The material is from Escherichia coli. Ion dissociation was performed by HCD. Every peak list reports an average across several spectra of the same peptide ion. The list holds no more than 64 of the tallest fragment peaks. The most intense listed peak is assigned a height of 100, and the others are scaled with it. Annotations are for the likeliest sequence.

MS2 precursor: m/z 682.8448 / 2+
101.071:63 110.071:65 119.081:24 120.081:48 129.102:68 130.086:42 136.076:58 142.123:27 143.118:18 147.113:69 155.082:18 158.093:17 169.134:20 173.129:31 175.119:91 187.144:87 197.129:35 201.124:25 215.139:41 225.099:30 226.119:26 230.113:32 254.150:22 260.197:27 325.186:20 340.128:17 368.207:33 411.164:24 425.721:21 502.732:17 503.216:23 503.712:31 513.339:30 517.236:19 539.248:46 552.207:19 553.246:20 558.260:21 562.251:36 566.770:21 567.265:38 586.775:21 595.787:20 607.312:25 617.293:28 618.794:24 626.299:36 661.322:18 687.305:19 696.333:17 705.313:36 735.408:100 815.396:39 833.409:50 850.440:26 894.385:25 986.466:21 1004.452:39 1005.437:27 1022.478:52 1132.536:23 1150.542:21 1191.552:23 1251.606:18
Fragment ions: y1 +K (147.113), y2 +L (260.197), y5 +PGV (513.339), y8 +D[Cation:K]LA (850.440), y8^2+ (425.721), y10 +GD (1022.478), y11 +Q (1150.542), y12 +T (1251.606), y12^2+ (626.299), b2 +IT (215.139), y1-18 (129.102), y1-17 (130.086), y8-17 (833.409), y10-17 (1005.437), y10-18^2+ (502.732), y11-18 (1132.536), y11-18^2+ (566.770), y11-17^2+ (567.265), y12-18^2+ (617.293), b2-18 (197.129), b3-18 (325.186), a2 (187.144), internal APG (226.119), internal PGV (254.150), Q immonium (101.071)
Peptide: ITQGDDLAPGVLK with a potassium ion in place of a proton (+37.956 Da); the site is not settled [0.99]
Protein match: DNA-directed RNA polymerase subunit beta (rpoB, P0A8V2)
Organism: Escherichia coli